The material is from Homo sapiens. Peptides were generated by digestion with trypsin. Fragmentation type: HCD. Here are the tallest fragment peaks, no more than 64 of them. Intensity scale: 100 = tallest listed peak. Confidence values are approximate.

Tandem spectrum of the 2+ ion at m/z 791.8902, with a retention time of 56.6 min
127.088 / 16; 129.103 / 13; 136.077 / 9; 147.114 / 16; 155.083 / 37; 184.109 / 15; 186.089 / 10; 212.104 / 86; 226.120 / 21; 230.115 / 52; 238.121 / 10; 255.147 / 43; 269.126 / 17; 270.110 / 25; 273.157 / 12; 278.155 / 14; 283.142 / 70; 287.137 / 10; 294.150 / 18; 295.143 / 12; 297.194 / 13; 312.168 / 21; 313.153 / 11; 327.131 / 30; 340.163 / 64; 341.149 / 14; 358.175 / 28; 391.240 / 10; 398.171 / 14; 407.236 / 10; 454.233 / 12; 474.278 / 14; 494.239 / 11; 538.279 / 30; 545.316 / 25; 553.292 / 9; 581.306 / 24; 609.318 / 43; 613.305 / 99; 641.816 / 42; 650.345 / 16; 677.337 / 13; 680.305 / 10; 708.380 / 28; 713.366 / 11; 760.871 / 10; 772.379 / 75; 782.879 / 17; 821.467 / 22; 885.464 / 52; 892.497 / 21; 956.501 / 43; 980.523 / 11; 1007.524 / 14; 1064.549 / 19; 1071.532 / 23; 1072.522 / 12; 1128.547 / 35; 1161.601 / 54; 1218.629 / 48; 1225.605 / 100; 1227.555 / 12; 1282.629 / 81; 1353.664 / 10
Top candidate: AGTAGPGDALYAMLM(+15.99)K
Confidence: 55%
Competing matches: AGTAGPGDALYAM(+15.99)LMK - 45%
The fragments leave the site open.
Neutral mass: 1581.766 Da
Ions assigned under the best match: 127.088 (internal-GP-CO), 129.103 (y1-H2O), 136.077 (Imm-Y), 147.114 (y1), 155.083 (internal-GP), 212.104 (b3-H2O), 226.120 (internal-AGP), 230.115 (b3), 270.110 (internal-PGD), 283.142 (b4-H2O), 287.137 (internal-GTAG), 294.150 (y2), 327.131 (internal-GPGD), 340.163 (b5-H2O), 341.149 (internal-PGDA), 358.175 (b5), 407.236 (y3), 454.233 (internal-PGDAL), 474.278 (y4-CH4SO), 494.239 (b7-H2O), 538.279 (y4), 545.316 (y5-CH4SO), 581.306 (y11-CH4SO 2+), 609.318 (y5), 613.305 (y11 2+), 641.816 (y12 2+), 677.337 (y13 2+), 680.305 (b9-H2O), 708.380 (y6-CH4SO), 772.379 (y6), 782.879 (p-H2O 2+), 821.467 (y7-CH4SO), 885.464 (y7), 892.497 (y8-CH4SO), 956.501 (y8), 1064.549 (y10-CH4SO), 1071.532 (y9), 1128.547 (y10), 1161.601 (y11-CH4SO), 1218.629 (y12-CH4SO), 1225.605 (y11), 1282.629 (y12), 1353.664 (y13)